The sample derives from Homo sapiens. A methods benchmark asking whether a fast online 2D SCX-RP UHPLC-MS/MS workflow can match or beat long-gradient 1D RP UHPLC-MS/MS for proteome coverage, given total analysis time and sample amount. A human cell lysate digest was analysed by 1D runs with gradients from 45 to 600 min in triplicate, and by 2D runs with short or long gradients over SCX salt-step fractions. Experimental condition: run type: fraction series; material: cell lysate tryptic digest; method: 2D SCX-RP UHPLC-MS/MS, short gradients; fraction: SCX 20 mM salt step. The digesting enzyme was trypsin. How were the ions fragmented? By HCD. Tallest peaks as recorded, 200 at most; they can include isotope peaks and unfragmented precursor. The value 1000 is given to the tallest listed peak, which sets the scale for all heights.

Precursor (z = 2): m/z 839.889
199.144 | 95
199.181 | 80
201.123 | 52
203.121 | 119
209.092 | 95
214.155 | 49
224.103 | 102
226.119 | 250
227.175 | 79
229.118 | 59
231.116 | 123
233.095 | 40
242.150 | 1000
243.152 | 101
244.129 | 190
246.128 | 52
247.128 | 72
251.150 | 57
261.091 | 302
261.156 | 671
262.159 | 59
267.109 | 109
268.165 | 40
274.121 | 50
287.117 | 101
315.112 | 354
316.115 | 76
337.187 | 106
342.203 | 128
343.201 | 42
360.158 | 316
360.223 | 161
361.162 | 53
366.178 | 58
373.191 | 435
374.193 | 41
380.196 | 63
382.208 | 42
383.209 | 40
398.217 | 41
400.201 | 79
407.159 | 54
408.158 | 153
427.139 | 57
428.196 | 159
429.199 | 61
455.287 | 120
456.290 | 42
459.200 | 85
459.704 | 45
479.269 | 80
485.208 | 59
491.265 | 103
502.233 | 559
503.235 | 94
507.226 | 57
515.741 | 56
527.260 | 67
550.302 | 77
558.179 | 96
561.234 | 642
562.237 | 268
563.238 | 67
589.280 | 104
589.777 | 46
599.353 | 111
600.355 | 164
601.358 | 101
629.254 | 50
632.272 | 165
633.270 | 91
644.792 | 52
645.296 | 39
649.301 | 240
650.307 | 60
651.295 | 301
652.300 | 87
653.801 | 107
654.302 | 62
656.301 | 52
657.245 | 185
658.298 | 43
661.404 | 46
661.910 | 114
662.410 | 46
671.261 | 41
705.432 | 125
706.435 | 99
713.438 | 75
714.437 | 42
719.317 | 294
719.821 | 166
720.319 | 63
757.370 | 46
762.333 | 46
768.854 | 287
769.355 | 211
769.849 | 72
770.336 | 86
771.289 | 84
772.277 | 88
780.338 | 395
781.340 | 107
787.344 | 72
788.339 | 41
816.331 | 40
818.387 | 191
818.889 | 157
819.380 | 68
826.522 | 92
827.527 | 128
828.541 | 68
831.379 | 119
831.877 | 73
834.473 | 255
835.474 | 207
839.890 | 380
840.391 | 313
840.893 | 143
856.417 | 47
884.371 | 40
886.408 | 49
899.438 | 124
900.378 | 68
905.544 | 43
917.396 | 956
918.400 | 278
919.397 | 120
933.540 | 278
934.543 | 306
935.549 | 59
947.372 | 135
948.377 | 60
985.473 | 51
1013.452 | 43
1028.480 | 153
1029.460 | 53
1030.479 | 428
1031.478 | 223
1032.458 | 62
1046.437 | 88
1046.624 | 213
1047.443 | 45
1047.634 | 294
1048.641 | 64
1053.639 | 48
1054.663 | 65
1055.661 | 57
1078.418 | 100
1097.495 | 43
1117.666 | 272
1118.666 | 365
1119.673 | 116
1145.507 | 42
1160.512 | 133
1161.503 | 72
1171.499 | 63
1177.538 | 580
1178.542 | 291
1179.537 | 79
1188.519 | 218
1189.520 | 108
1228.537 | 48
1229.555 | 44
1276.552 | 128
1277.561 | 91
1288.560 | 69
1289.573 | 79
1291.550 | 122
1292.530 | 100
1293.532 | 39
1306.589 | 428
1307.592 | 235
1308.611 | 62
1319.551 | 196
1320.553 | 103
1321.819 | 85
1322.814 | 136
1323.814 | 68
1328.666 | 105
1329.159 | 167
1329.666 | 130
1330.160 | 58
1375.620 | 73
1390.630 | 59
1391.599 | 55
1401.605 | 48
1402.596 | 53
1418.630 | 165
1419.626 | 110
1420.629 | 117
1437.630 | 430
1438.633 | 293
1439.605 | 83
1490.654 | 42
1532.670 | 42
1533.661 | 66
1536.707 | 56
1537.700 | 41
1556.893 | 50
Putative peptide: (+43.01)-VVMEFLHEC(+57.02)MVNK, very high
Chemical formula: C72H115N19O21S3; Bond coverage: 12 of 12; Protein match: DBIRD complex subunit ZNF326 (ZNF326, Q5BKZ1); Position in protein: 352-364; Taxon: Homo sapiens; Observed mass: 1677.763 Da
Peak labels: 261.156 y2; 360.223 y3; 491.265 y4; 651.295 y5; 780.338 y6; 917.396 y7; 459.200 y7++; 1030.479 y8; 515.741 y8++; 1177.538 y9; 589.280 y9++; 1306.589 y10; 653.801 y10++; 1437.630 y11; 719.317 y11++; 1536.707 y12; 768.854 y12++; 242.150 b2; 373.191 b3; 502.233 b4; 649.301 b5; 899.438 b7; 1028.480 b8; 1188.519 b9; 1319.551 b10; 1418.630 b11; 1532.670 b12; 244.129 y2-NH3; 343.201 y3-NH3; 762.333 y6-H2O; 900.378 y7-NH3; 1013.452 y8-NH3; 507.226 y8-NH3++; 1160.512 y9-NH3; 1289.573 y10-NH3; 644.792 y10-H2O++; 214.155 a2; 1390.630 a11; 831.379 precursor-NH3++; 839.890 precursor++; 203.121 int(VM-CO); 231.116 int(VM); 233.095 int(ME-CO); 251.150 int(LH); 261.091 int(ME); 267.109 int(HE); 360.158 int(VME); 380.196 int(LHE); 398.217 int(FLH); 408.158 int(MEF); 427.139 int(HEC(+57.02)); 527.260 int(EFLH); 558.179 int(HEC(+57.02)M); 243.152 b2 isotope; 262.159 y2 isotope; 361.162 int(VME) isotope; 374.193 b3 isotope; 459.704 y7++ isotope; 503.235 b4 isotope; 589.777 y9++ isotope; 645.296 y10-H2O++ isotope; 650.307 b5 isotope; 652.300 y5 isotope; 654.302 y10++ isotope; 719.821 y11++ isotope; 720.319 y11++ 2nd isotope; 769.355 y12++ isotope; 781.340 y6 isotope; 831.877 precursor-NH3++ isotope; 840.391 precursor++ isotope; 840.893 precursor++ 2nd isotope; 918.400 y7 isotope; 919.397 y7 2nd isotope; 1031.478 y8 isotope; 1178.542 y9 isotope; 1179.537 y9 2nd isotope; 1189.520 b9 isotope; 1307.592 y10 isotope; 1320.553 b10 isotope; 1419.626 b11 isotope; 1420.629 b11 2nd isotope; 1438.633 y11 isotope; 1533.661 b12 isotope; 1537.700 y12 isotope